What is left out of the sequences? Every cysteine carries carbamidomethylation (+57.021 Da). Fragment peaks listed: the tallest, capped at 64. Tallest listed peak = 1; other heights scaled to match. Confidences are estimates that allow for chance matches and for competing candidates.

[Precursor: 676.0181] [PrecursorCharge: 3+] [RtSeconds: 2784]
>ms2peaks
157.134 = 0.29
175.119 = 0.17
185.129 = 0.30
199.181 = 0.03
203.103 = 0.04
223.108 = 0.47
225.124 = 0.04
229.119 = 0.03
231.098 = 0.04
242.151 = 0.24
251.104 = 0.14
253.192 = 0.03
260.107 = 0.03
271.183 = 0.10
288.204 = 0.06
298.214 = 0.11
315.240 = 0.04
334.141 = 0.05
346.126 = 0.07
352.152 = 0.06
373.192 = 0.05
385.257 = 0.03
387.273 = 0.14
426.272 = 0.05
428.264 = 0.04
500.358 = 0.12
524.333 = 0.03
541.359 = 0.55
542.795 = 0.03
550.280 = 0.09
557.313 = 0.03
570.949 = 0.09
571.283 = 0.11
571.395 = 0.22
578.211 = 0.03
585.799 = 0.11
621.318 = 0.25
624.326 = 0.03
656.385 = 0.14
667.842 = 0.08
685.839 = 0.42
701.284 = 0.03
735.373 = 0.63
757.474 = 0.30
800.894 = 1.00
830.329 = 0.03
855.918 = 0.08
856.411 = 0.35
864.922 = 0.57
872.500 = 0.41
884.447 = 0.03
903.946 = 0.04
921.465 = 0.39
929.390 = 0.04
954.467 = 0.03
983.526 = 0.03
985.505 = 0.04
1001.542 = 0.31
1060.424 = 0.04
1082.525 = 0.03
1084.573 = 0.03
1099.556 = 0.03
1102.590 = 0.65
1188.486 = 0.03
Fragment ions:
157.134 a2
175.119 y1
185.129 b2
229.119 internal-VE
242.151 internal-LQ
260.107 internal-QM
271.183 y4++
298.214 b3
373.192 internal-LQM
426.272 b4
524.333 y4-NH3
541.359 y4
550.280 y10++
557.313 b5
585.799 y11++
621.318 y12++
656.385 b6
685.839 y13++
735.373 y14++
800.894 y15++
855.918 y16-H2O++
856.411 y16-NH3++
864.922 y16++
921.465 y17++
954.467 y8-NH3
1082.525 y10-NH3
1099.556 y10
Candidate sequences:
* ALLQMVEAAGAAEDDPLRR - 99%
Formula: C85H144N26O29S; Backbone bonds with an ion: 10 of 18; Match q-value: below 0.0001; Order taken from the database: A1-L2, G10-D15, P16-R18

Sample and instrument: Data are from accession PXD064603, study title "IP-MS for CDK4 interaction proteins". Taxon: Homo sapiens. Experimental condition: strain: HEK-293T; material: cells; genotype: Flag-CDK4 overexpression; treatment: anti-Flag immunoprecipitation; time: 48 h after transfection; extract: Flag M2-agarose pull-down, SDS-PAGE. Digestion: trypsin. Acquired on Orbitrap Fusion Lumos with HCD.